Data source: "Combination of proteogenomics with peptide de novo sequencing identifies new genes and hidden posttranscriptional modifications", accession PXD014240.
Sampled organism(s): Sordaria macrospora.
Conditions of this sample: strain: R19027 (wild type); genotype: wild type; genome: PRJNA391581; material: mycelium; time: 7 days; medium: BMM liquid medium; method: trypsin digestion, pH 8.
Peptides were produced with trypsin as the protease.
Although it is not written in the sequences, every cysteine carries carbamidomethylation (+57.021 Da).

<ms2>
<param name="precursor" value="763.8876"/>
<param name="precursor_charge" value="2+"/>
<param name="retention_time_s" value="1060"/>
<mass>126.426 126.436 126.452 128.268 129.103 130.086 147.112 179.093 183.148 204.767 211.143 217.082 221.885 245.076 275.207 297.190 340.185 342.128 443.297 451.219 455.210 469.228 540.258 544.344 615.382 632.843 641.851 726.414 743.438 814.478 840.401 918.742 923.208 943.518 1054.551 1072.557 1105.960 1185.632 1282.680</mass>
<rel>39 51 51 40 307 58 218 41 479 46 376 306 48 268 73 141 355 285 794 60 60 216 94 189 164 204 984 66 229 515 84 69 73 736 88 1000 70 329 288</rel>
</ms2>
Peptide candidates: {"DEPLEEAQATPAKK": "99%"}
Mods: none; Formula: C65H107N17O25; Error: -1.1 ppm; Bond coverage: 11 of 13; Protein match: Uncharacterized protein (SMACR_08133, A0A8S8ZDZ7); Location: 104-117; Taxon: Sordaria macrospora; Measured neutral mass: 1525.761 Da
Identified fragments: {"y1-H2O": 129.10, "y1-NH3": 130.09, "y1": 147.11, "internal-PL-CO": 183.15, "internal-PL": 211.14, "a2": 217.08, "b2": 245.08, "y2": 275.21, "internal-PAK": 297.19, "internal-EPL": 340.19, "b3": 342.13, "y4": 443.30, "b4": 455.21, "internal-EPLE": 469.23, "y5": 544.34, "y6": 615.38, "y12-H2O 2+": 632.84, "y12 2+": 641.85, "y7-NH3": 726.41, "y7": 743.44, "y8": 814.48, "y9": 943.52, "y10-H2O": 1054.55, "y10": 1072.56}